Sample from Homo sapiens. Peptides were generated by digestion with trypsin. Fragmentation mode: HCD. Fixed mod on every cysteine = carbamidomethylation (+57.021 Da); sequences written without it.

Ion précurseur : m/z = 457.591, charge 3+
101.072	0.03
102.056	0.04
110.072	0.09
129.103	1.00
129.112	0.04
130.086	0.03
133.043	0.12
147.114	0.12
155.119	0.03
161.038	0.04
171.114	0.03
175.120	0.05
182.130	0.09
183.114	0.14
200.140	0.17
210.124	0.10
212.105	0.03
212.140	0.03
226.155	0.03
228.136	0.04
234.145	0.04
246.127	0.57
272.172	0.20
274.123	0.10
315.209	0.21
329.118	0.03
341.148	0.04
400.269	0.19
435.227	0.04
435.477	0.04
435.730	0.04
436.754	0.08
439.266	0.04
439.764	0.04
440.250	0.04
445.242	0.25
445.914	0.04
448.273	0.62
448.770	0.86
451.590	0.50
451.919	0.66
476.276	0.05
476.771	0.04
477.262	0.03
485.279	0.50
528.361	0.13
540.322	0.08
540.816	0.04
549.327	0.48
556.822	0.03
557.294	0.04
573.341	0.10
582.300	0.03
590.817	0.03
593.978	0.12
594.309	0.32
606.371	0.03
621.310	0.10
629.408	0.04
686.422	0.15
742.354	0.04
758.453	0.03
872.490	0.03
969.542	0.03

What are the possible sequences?
CIKPNETKKPR (confidence 99%)

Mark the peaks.
immonium E 102.056; immonium R 129.112; a1 133.043; y1 175.120; internal PN 212.105; internal KP 226.155; a2 246.127; y2 272.172; b2 274.123; y5(2+) 315.209; internal PNE 341.148; y3 400.269; y7(2+) 436.754; precursor-H2O(3+) 451.590; precursor-NH3(3+) 451.919; y8-H2O(2+) 476.276; y8-NH3(2+) 476.771; y8(2+) 485.279; y4 528.361; y9-H2O(2+) 540.322; y9-NH3(2+) 540.816; y9(2+) 549.327; y5 629.408; b6 742.354; y6 758.453; y7 872.490; y8 969.542

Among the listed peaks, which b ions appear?
b2 and b6.